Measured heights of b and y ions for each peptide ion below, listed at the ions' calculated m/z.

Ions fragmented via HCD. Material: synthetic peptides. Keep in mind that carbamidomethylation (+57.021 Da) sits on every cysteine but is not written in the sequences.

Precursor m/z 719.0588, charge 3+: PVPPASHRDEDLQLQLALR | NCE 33
175.119 143 y1
197.128 232 b2
288.203 18 y2
294.181 36 b3
359.240 54 y3
472.324 89 y4
600.383 143 y5
713.467 143 y6
735.407 18 y12++
803.937 54 y13++
841.525 89 y7
847.453 107 y14++
882.971 214 y15++
931.498 999 y16++
954.609 161 y8
980.024 928 y17++
1029.558 36 y18++
1069.636 18 y9
1198.679 36 y10
1313.706 18 y11

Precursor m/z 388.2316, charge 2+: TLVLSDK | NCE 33
147.113 759 y1
215.139 679 b2
262.140 440 y2
314.207 20 b3
349.172 999 y3
462.256 609 y4
561.324 939 y5
674.408 70 y6

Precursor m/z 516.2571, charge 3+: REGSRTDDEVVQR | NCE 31
175.119 333 y1
401.694 999 b7++
459.207 999 b8++
573.263 333 b10++
630.357 666 y5
686.826 333 b12++
695.831 333 y12++
745.384 333 y6
860.411 333 y7

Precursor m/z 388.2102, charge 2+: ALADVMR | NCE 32
175.119 549 y1
185.128 250 b2
256.166 20 b3
260.631 50 y4++
306.159 110 y2
371.193 30 b4
405.228 519 y3
520.255 260 y4
591.292 999 y5
601.301 10 b6
704.376 50 y6

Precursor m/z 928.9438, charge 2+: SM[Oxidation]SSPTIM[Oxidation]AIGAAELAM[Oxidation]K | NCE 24
147.113 30 y1
235.075 230 b2
294.148 100 y2
322.107 80 b3
365.185 150 y3
409.139 170 b4
478.269 130 y4
506.192 20 b5
607.239 60 b6
607.312 110 y5
625.828 20 y12++
678.349 130 y6
720.323 150 b7
724.878 999 y14++
749.386 80 y7
768.394 170 y15++
806.408 589 y8
811.910 100 y16++
867.359 50 b8
885.428 20 y17++
919.492 160 y9
938.396 70 b9
990.529 240 y10
1051.480 140 b10
1108.501 30 b11
1137.564 450 y11
1179.538 40 b12
1250.648 140 y12
1351.696 50 y13
1379.618 40 b14
1448.749 619 y14
1492.702 40 b15
1535.781 60 y15
1563.739 10 b16
1622.813 100 y16
1710.775 20 b17

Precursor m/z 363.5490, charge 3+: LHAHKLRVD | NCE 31
134.045 32 y1
230.127 42 b4++
233.113 32 y2
251.150 330 b2
294.174 64 b5++
315.700 117 y5++
322.187 159 b3
384.230 500 y6++
389.214 223 y3
419.748 489 y7++
428.767 21 b7++
459.246 21 b4
488.278 999 y8++
502.298 893 y4
630.393 574 y5
767.452 468 y6
838.489 191 y7

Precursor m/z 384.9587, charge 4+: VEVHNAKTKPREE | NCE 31
148.060 30 y1
229.118 110 b2
265.632 60 y4++
329.680 40 y5++
380.203 60 y6++
403.883 709 y10+++
433.204 30 y3
436.905 360 y11+++
444.251 70 y7++
479.769 110 y8++
479.920 110 y12+++
530.257 999 y4
536.791 390 y9++
605.320 569 y10++
654.855 30 y11++
658.352 150 y5
759.400 290 y6
887.495 40 y7
958.532 40 y8
1072.575 40 y9

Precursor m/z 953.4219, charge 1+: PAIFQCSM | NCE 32
150.058 40 y1
169.097 999 b2
237.090 190 y2
282.181 979 b3
397.121 420 y3
429.250 310 b4
525.180 120 y4
557.308 270 b5
672.248 110 y5
717.339 100 b6
785.332 30 y6
804.371 40 b7

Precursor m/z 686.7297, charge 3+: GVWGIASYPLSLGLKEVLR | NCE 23
157.097 30 b2
343.176 60 b3
400.198 210 b4
513.282 160 b5
584.319 90 b6
612.887 150 y11++
671.351 30 b7
694.419 170 y12++
737.935 420 y13++
773.454 999 y14++
829.996 220 y15++
858.506 500 y16++
951.546 140 y17++
1224.767 20 y11

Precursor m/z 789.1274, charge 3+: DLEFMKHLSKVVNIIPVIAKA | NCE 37
218.150 749 y2
229.118 999 b2
289.187 500 y3
358.161 799 b3
402.271 160 y4
505.229 250 b4
598.392 689 y6
615.321 150 b10++
664.855 350 b11++
711.476 140 y7
714.389 330 b12++
771.411 420 b13++
827.953 509 b14++
884.495 210 b15++
938.603 150 y9
1014.508 220 b8
1037.672 150 y10
1101.540 190 b9
1229.635 140 b10

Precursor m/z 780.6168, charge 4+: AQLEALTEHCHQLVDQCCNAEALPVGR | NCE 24
175.119 10 y1
200.103 350 b2
214.634 270 y4++
232.140 50 y2
271.176 50 y5++
313.187 80 b3
331.209 40 y3
406.735 20 y8++
428.262 999 y4
442.230 30 b4
463.756 10 y9++
513.267 20 b5
541.346 320 y5
543.772 20 y10++
544.272 20 b14+++
612.383 699 y6
623.787 10 y11++
625.300 30 b16+++
626.351 10 b6
678.644 50 b17+++
709.828 40 b12++
741.425 579 y7
755.342 10 y19+++
766.370 60 b13++
770.002 70 b19+++
793.681 480 b20+++
812.462 200 y8
815.904 140 b14++
836.695 60 b21+++
860.374 20 b22+++
873.417 90 b15++
926.505 100 y9
937.447 160 b16++
974.121 20 y25+++
1017.462 130 b17++
1086.536 30 y10
1097.477 80 b18++
1154.499 100 b19++
1190.017 80 b20++
1247.555 20 y21++
1254.539 50 b21++
1290.057 120 b22++
1346.599 30 b23++

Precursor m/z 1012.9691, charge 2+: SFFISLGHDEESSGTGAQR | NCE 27
235.108 200 b2
382.176 599 b3
495.260 100 b4
637.274 100 y12++
665.785 100 y13++
722.327 200 y14++
763.369 200 y8
765.843 500 y15++
822.385 300 y16++
889.457 100 b8
892.412 100 y9
895.919 400 y17++
1004.484 699 b9
1021.454 300 y10
1136.481 400 y11
1262.569 100 b11
1273.540 400 y12
1330.562 999 y13
1443.646 300 y14
1530.678 400 y15

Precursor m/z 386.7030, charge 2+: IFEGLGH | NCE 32
156.077 949 y1
213.098 999 y2
261.160 120 b2
326.182 140 y3
330.161 30 y6++
383.204 470 y4
512.246 410 y5
659.315 519 y6

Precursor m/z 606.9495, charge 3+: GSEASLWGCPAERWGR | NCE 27
145.061 50 b2
175.119 10 y1
274.103 80 b3
345.140 50 b4
432.173 30 b5
436.230 40 y7++
516.246 50 y8++
544.756 569 y9++
545.257 340 b6
574.321 10 y4
637.796 999 y10++
694.338 360 y11++
731.336 20 b7
737.854 709 y12++
773.373 410 y13++
837.894 110 y14++